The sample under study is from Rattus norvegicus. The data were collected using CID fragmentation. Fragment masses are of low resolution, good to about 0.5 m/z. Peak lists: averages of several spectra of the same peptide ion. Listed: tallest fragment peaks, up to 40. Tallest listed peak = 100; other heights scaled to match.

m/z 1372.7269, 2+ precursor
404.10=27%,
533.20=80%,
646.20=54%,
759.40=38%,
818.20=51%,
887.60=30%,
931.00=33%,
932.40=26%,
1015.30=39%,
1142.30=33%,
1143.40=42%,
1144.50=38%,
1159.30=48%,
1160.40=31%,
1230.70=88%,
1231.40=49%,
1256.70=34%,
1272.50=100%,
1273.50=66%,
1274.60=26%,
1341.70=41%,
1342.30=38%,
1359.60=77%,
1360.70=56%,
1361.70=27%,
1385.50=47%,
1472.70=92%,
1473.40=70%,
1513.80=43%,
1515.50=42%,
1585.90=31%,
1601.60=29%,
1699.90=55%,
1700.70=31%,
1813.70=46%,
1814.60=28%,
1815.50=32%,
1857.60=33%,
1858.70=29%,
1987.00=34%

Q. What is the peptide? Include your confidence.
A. AVEYLLELNNIIESQQQLLETQR
Estimated probability: 99%

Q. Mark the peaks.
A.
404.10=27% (y3),
533.20=80% (y4),
646.20=54% (y5),
759.40=38% (y6),
818.20=51% (b7),
887.60=30% (y7),
931.00=33% (unknown),
932.40=26% (unknown),
1015.30=39% (y8),
1142.30=33% (unknown),
1143.40=42% (y9),
1144.50=38% (y9 isotope),
1159.30=48% (b10),
1160.40=31% (b10 isotope),
1230.70=88% (y10),
1231.40=49% (unknown),
1256.70=34% (unknown),
1272.50=100% (b11),
1273.50=66% (b11 isotope),
1274.60=26% (unknown),
1341.70=41% (unknown),
1342.30=38% (unknown),
1359.60=77% (y11),
1360.70=56% (y11 isotope),
1361.70=27% (unknown),
1385.50=47% (b12),
1472.70=92% (y12),
1473.40=70% (unknown),
1513.80=43% (unknown),
1515.50=42% (unknown),
1585.90=31% (y13),
1601.60=29% (b14),
1699.90=55% (y14),
1700.70=31% (unknown),
1813.70=46% (y15),
1814.60=28% (y15 isotope),
1815.50=32% (unknown),
1857.60=33% (b16),
1858.70=29% (b16 isotope),
1987.00=34% (unknown)